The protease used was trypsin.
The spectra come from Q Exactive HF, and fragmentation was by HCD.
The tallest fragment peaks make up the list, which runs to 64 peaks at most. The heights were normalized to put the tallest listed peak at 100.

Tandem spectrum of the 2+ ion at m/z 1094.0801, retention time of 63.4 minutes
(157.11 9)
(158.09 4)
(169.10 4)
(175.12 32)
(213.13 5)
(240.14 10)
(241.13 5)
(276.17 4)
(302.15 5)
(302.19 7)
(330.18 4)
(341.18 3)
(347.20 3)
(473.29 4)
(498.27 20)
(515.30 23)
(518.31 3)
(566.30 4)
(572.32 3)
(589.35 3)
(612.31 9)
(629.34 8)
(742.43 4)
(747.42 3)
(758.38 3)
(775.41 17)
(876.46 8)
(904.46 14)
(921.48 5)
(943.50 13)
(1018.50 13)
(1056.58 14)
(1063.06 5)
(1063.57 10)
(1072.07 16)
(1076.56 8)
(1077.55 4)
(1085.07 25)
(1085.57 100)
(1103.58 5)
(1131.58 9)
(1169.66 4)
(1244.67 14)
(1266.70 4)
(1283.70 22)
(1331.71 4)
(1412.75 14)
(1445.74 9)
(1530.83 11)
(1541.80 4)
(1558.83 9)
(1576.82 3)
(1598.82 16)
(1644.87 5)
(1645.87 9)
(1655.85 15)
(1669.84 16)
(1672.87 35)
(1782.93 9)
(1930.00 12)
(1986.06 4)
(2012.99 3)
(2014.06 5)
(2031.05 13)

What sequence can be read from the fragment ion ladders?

At charge 2+, a precursor m/z of 1094.0801 gives a neutral mass of 2186.146 Da.

Start at 19.018 (water plus a proton) and follow the y series from the C-terminus:
y1 175.12: +156.10 = R
y2 276.17: +101.05 = T
y3 347.20: +71.03 = A
y5 515.30: +168.10 = a mass that would fit A + P
y6 629.34: +114.04 = N
y7 742.43: +113.09 = L/I
y9 943.50: +201.07 = a mass that would fit N + S
y10 1056.58: +113.08 = L/I
y11 1169.66: +113.08 = L/I
y12 1283.70: +114.04 = N
y13 1412.75: +129.05 = E
y14 1541.80: +129.05 = E
y15 1598.82: +57.02 = G
y16 1669.84: +71.02 = A
y17 1782.93: +113.09 = L/I
y18 1930.00: +147.07 = F
y19 2031.05: +101.05 = T
From the last y ion to the intact peptide (MH+): 156.10 = R

Series: b; read from: N-terminus; start: a proton (1.007):
b? 518.31: +517.30 = an unresolved gap
b? 589.35: +71.04 = A
b? 775.41: +186.06 = a mass that would fit W, or A + D, or E + G
b? 904.46: +129.05 = E
b? 1018.50: +114.04 = N
b? 1131.58: +113.08 = L/I
b? 1244.67: +113.09 = L/I
b? 1331.71: +87.04 = S
b? 1445.74: +114.03 = N
b? 1558.83: +113.09 = L/I
b? 1672.87: +114.04 = N

Putting the steps together: RTFLAGEENLLSNLN[168.10 Da]ATR. This is not a full sequence. Leu and Ile weigh the same, so both are written L.

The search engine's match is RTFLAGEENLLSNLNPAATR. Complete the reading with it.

- PA: calculated 168.090, observed 168.10
Peptide mass: 2186.144 Da (calculated).

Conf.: 99%
Matched peaks:
p-NH3²⁺: 1085.57
b15: 1672.87
y1: 175.12
p-H2O²⁺: 1085.07
y5: 515.30
y12: 1283.70
y5-NH3: 498.27
b7: 775.41
y15: 1598.82
y16: 1669.84
b15-NH3: 1655.85
y13: 1412.75
b8: 904.46
y10: 1056.58
b11: 1244.67
b9: 1018.50
y19: 2031.05
y9: 943.50
y18: 1930.00
a14: 1530.83
int(PAA): 240.14
y1-H2O: 157.11
b13: 1445.74
b14: 1558.83
y6-NH3: 612.31
b10: 1131.58
a15 iso1: 1645.87
y17: 1782.93
y6: 629.34
b16-H2O²⁺: 876.46
a15: 1644.87
y19-NH3: 2014.06
a10: 1103.58
b2-NH3: 241.13
y3-NH3: 330.18
y2: 276.17
y1-NH3: 158.09
y7: 742.43
b12: 1331.71
y12-NH3: 1266.70
int(PA): 169.10
y14: 1541.80
y11: 1169.66
b10²⁺: 566.30
b4: 518.31
a7: 747.42
b5: 589.35
b5-NH3: 572.32
b7-NH3: 758.38
y3: 347.20
int(PAAT): 341.18